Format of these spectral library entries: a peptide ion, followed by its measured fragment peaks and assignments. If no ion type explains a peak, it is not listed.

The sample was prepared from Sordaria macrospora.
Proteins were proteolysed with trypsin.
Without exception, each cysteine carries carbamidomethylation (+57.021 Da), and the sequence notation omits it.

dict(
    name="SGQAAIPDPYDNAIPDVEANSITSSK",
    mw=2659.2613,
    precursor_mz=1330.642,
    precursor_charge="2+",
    ms2={213.087: (20, "PD internal"), 256.166: (19, "AAI internal"), 273.119: (82, "b3"), 321.176: (26, "y3"), 326.144: (28, "b4-H2O"), 344.156: (72, "b4"), 376.150: (37, "DPY internal"), 397.183: (92, "b5-H2O"), 398.166: (117, "b5-NH3"), 415.193: (410, "b5"), 422.225: (65, "y4"), 500.282: (51, "a6"), 510.266: (50, "b6-H2O"), 511.254: (39, "b6-NH3"), 528.278: (174, "b6"), 561.230: (41, "PYDNA internal"), 588.229: (61, "PDPYD internal"), 622.341: (29, "y6"), 674.313: (60, "PYDNAI internal"), 736.380: (40, "y7"), 773.389: (34, "y15^2+"), 807.421: (53, "y8"), 936.460: (82, "y9"), 1035.530: (88, "y10"), 1150.548: (20, "y11"), 1229.599: (56, "y12-H2O"), 1247.611: (999, "y12"), 1360.693: (96, "y13"), 1545.775: (75, "y15"), 1920.915: (175, "y18"), 2114.988: (26, "y20-H2O")}
)
Conf.: confident

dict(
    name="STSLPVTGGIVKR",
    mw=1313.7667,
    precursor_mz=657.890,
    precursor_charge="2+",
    ms2={161.092: (19, "a2"), 169.133: (47, "PV-CO internal"), 171.076: (31, "b2-H2O"), 173.128: (30, "SL-CO internal"), 175.119: (34, "y1"), 189.087: (40, "b2"), 197.128: (35, "PV internal"), 201.123: (13, "SL internal"), 258.108: (287, "b3-H2O"), 276.119: (80, "b3"), 298.175: (18, "SLP internal"), 371.191: (76, "b4-H2O"), 454.786: (18, "y9-H2O^2+"), 463.792: (199, "y9^2+"), 520.336: (36, "y10^2+"), 563.852: (13, "y11^2+"), 572.387: (18, "y5"), 629.408: (72, "y6"), 730.455: (185, "y7"), 829.526: (70, "y8"), 909.559: (23, "y9-NH3"), 926.582: (999, "y9"), 1039.663: (16, "y10"), 1126.703: (38, "y11")}
)
Conf.: confident

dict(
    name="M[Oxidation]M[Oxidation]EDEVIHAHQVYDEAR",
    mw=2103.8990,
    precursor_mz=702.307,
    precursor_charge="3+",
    ms2={175.118: (140, "y1"), 209.103: (156, "HA internal"), 231.080: (258, "b2-CH4SO"), 245.076: (99, "ED internal"), 246.155: (520, "y2"), 251.151: (57, "IH internal"), 266.124: (47, "HQ internal"), 295.077: (270, "b2"), 344.144: (67, "DEV internal"), 360.123: (107, "b3-CH4SO"), 375.199: (330, "y3"), 424.121: (60, "b3"), 473.189: (58, "EDEV internal"), 490.226: (82, "y4"), 509.243: (88, "y8^2+"), 604.779: (78, "y10-NH3^2+"), 653.288: (487, "y5"), 696.636: (57, "parent-NH3^3+"), 752.354: (563, "y6"), 774.876: (53, "y13-H2O^2+"), 783.886: (94, "y13^2+"), 841.400: (255, "y14^2+"), 863.387: (149, "y7-NH3"), 880.417: (613, "y7"), 897.415: (312, "y15-NH3^2+"), 1017.476: (749, "y8"), 1024.438: (97, "b9-CH4SO"), 1088.503: (827, "y9"), 1225.568: (999, "y10"), 1338.642: (546, "y11"), 1437.722: (285, "y12")}
)
Conf.: confident

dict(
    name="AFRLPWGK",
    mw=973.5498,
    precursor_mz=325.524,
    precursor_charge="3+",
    ms2={70.066: (925, "imm. P"), 84.081: (561, "imm. K-NH3"), 86.097: (515, "imm. L/I"), 101.107: (33, "imm. K"), 112.087: (102, "imm. R-NH3"), 120.081: (670, "imm. F"), 129.102: (667, "y1-H2O"), 130.087: (382, "y1-NH3"), 147.113: (415, "y1"), 159.092: (133, "imm. W"), 186.124: (196, "y2-H2O"), 187.107: (100, "y2-NH3"), 191.118: (401, "a2"), 204.134: (806, "y2"), 242.198: (73, "RL-CO internal"), 244.136: (39, "y4^2+"), 256.144: (166, "PW-CO internal"), 270.193: (36, "RL internal"), 284.139: (195, "PW internal"), 304.175: (265, "FR internal"), 341.159: (43, "PWG internal"), 347.216: (49, "a3"), 373.187: (41, "y3-NH3"), 375.213: (999, "b3"), 378.729: (132, "y6^2+"), 390.214: (412, "y3"), 417.261: (165, "FRL internal"), 452.263: (377, "y7^2+"), 460.301: (141, "a4"), 487.265: (282, "y4"), 488.299: (357, "b4"), 553.322: (107, "RLPW internal"), 600.353: (45, "y5")}
)
Conf.: confident

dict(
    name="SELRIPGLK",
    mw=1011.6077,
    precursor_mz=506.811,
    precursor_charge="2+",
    ms2={70.065: (303, "imm. P"), 84.045: (119, "imm. E-H2O"), 84.081: (299, "imm. K-NH3"), 86.097: (999, "imm. L/I"), 102.055: (249, "imm. E"), 129.102: (473, "y1-H2O"), 130.086: (378, "y1-NH3"), 147.113: (570, "y1"), 155.081: (41, "PG internal"), 189.087: (136, "a2"), 199.071: (50, "b2-H2O"), 217.082: (140, "b2"), 260.196: (81, "y2"), 268.165: (70, "IPG internal"), 317.219: (45, "y3"), 330.166: (42, "b3"), 398.772: (205, "y7^2+"), 414.271: (229, "y4"), 486.267: (165, "b4"), 571.353: (78, "a5"), 599.351: (161, "b5"), 683.454: (112, "y6"), 753.425: (430, "b7"), 796.546: (85, "y7"), 838.515: (288, "a8"), 866.509: (402, "b8")}
)
Conf.: confident